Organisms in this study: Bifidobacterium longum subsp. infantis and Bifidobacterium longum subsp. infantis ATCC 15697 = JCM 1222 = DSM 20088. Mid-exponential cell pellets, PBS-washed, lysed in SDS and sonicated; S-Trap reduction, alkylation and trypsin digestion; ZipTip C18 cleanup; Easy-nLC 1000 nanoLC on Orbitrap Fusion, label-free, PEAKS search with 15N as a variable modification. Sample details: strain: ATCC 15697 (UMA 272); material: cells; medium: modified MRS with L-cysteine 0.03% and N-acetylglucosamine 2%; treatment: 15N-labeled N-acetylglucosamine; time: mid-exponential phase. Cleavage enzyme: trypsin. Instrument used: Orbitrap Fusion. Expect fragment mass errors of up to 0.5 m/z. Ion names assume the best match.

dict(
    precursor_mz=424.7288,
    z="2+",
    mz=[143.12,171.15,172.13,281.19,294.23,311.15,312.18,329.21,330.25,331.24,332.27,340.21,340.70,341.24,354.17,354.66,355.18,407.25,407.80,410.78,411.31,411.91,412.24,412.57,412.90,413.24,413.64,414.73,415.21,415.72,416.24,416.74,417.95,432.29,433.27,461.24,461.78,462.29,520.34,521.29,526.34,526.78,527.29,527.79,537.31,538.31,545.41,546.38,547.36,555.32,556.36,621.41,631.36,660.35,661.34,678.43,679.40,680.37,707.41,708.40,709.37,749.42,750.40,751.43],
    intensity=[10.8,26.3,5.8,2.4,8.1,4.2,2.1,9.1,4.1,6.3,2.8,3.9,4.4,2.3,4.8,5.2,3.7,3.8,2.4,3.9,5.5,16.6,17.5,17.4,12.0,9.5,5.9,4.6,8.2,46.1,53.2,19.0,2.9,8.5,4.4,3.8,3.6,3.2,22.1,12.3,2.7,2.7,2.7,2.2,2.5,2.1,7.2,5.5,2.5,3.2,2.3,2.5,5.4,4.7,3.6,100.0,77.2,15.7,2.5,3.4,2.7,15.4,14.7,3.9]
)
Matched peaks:
mz,ion
294.23,y2
520.34,y4
621.41,y5
678.43,y6
749.42,y7
171.15,b2
329.21,b4
555.32,b6
660.35,y6-H2O
537.31,b6-H2O
143.12,a2
527.29,a6
415.72,prec-H2O++
Best match: VAGTPEFK
Est. probability: 99%
Calculated mass: 847.4440 Da | Precursor error: -1.1 ppm | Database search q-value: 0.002 | Protein match: Serine hydroxymethyltransferase (glyA, B7GTL3) | Observed mass: 847.443 Da